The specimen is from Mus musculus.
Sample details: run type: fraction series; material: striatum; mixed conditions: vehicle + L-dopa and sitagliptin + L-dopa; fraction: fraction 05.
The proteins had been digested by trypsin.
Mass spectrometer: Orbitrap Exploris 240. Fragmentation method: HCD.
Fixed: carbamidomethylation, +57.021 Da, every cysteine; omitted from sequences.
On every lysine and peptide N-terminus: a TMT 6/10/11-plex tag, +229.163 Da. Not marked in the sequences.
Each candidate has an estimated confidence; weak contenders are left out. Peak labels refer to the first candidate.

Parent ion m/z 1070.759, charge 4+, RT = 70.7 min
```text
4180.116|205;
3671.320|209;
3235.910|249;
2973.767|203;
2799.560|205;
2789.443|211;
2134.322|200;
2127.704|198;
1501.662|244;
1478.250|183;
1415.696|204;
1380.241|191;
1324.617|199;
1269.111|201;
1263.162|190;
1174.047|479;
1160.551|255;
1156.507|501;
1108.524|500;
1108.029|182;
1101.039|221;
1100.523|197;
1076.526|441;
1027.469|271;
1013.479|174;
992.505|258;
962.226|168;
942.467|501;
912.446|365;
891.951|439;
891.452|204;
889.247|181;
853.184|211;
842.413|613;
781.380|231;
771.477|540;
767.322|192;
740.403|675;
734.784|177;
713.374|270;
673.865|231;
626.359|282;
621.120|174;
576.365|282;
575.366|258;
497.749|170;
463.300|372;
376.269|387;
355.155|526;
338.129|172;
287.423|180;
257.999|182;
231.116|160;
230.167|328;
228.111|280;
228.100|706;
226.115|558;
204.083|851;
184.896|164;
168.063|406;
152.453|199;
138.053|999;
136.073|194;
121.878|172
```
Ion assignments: Imm-Y = 136.073 | whole tag = 230.167 | PQE internal = 355.155 | y1 = 376.269 | y2 = 463.300 | y3 = 626.359 | b9²⁺ = 713.374 | y4 = 740.403 | b5 = 781.380 | b11²⁺ = 842.413 | b12²⁺ = 891.951 | y6 = 912.446 | b13²⁺ = 942.467 | y7 = 1027.469 | b16²⁺ = 1108.524 | y8 = 1156.507 | b17²⁺ = 1174.047
Candidate: YVSSDGTEKEEVTM[Oxidation]QGMPQEPVNIEDGDNYSK - 60%; YVSSDGTEKEEVTMQGM[Oxidation]PQEPVNIEDGDNYSK - 30%
From protein: Ankyrin-2 (Ank2, Q8C8R3)
Taxon: Mus musculus
Measured neutral mass: 4279.007 Da